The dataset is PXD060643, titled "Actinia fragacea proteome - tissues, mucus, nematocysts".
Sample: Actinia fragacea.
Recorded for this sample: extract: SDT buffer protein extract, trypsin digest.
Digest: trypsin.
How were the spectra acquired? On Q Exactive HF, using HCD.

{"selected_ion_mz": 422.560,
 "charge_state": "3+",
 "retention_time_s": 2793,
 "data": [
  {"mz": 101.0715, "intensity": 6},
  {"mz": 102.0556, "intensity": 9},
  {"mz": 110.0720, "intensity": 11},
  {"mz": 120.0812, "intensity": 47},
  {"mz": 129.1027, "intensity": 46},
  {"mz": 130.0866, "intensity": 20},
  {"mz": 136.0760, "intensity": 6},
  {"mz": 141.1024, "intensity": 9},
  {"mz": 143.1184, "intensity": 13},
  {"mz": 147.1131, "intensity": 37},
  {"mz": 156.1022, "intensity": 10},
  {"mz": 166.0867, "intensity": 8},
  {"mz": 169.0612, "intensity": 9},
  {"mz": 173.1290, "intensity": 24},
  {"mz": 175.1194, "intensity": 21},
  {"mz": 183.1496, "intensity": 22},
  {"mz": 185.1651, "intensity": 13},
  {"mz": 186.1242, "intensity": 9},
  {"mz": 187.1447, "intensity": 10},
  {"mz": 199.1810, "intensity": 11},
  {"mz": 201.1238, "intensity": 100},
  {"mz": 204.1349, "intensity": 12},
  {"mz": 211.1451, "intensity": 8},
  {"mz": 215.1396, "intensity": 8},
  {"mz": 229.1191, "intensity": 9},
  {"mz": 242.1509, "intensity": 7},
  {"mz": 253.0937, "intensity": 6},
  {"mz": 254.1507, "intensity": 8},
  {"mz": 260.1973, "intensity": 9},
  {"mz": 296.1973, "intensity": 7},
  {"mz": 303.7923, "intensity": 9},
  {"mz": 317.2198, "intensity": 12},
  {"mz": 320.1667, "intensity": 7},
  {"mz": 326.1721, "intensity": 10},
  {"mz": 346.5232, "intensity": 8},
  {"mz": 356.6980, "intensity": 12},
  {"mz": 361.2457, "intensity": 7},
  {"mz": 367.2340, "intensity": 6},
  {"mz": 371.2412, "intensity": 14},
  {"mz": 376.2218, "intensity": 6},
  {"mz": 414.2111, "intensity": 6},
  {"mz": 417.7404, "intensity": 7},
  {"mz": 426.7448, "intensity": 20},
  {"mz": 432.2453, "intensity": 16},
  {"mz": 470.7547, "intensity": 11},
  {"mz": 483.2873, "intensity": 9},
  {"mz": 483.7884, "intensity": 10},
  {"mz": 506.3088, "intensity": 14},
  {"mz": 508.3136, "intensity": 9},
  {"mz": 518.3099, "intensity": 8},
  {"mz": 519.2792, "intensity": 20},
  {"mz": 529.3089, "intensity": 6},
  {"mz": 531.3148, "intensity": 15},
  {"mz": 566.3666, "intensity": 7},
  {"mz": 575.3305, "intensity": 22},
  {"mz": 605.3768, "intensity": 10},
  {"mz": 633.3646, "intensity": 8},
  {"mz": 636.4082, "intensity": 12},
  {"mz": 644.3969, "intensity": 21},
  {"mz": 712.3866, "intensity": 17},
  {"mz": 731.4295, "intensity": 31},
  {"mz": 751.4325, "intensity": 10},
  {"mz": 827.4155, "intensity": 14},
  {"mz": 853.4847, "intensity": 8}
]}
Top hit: DIPLDHGFPVR
Match probability: 99%
Mods: none
Formula: C58H88N16O16
Calculated mass: 1264.6564 Da
Matched intensity: 37%
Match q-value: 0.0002
From protein: Sulfite oxidase (LOC116291921, A0A6P8HGP3)
Neutral mass: 1264.658 Da
Stretches of unproven order: D1-I2, P9-V10
Peak assignments: [(110.0720, "immonium H"), (120.0812, "immonium F"), (175.1194, "y1+"), (186.1242, "y3++"), (201.1238, "a2+"), (229.1191, "b2+"), (326.1721, "b3+"), (346.5232, "y9+++"), (356.6980, "y6++"), (371.2412, "y3+"), (414.2111, "y7++"), (470.7547, "y8++"), (518.3099, "y4+"), (519.2792, "y9++"), (575.3305, "y5+"), (712.3866, "y6+"), (827.4155, "y7+")]